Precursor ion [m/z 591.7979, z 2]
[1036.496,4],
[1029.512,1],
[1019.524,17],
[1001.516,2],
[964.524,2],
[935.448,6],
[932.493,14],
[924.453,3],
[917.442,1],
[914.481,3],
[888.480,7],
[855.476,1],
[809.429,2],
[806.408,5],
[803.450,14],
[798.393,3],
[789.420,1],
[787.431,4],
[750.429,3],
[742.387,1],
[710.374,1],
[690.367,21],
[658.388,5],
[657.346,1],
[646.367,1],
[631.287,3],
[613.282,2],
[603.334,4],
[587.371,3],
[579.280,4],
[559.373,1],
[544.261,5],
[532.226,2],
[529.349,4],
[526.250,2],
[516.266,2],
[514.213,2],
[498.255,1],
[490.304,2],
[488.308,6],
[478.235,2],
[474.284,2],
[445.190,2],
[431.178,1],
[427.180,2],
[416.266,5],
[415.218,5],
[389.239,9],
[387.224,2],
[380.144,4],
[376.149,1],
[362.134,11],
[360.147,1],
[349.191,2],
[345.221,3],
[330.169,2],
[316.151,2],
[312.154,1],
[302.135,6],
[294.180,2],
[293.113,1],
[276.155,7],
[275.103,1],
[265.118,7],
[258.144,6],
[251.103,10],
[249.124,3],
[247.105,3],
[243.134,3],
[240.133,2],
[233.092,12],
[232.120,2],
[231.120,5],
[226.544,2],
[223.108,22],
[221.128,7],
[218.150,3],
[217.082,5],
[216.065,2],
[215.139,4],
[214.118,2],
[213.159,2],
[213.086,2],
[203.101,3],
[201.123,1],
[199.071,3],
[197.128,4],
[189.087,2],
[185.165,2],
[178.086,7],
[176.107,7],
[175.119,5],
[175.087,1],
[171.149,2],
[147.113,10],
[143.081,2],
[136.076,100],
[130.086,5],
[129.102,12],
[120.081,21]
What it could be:
1. YSEISDVIQ(deam)K	99%
Molecular formula: C52H83N11O20
Theoretical neutral mass: 1181.5816 Da
Error: -0.3 ppm
Bonds covered: 9 of 9
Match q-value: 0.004
Species: Fervidobacterium pennivorans
Observed mass: 1181.581 Da
Order not shown by the fragments: none
Annotation: 136.076 -> immonium Y | 223.108 -> a2 | 690.367 -> y6 | 1019.524 -> y9 | 803.450 -> y7 | 932.493 -> y8 | 129.102 -> y1-H2O | 233.092 -> b2-H2O | 362.134 -> b3-H2O | 147.113 -> y1 | 251.103 -> b2 | 389.239 -> y3 | 276.155 -> y2 | 258.144 -> y2-H2O | 488.308 -> y4 | 302.135 -> int(SDV) | 130.086 -> y1-NH3 | 415.218 -> int(ISDV) | 217.082 -> int(SE) | 215.139 -> int(EI-CO) | 380.144 -> b3 | 603.334 -> y5 | 914.481 -> y8-H2O | 199.071 -> int(SE-H2O) | 243.134 -> int(EI) | 445.190 -> int(EISD) | 1001.516 -> y9-H2O | 189.087 -> int(SE-CO) | 185.165 -> int(VI-CO) | 213.159 -> int(VI) | 316.151 -> int(ISD) | 330.169 -> int(SEI) | 201.123 -> int(IS) | 312.154 -> int(SEI-H2O)

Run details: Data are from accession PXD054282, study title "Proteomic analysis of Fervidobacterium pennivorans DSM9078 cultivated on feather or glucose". This sample is of Fervidobacterium pennivorans DSM 9078 origin. Recorded for this sample: strain: DSM 9078; genome: CP003260. Enzyme: trypsin. MS/MS acquired on Orbitrap Exploris 480.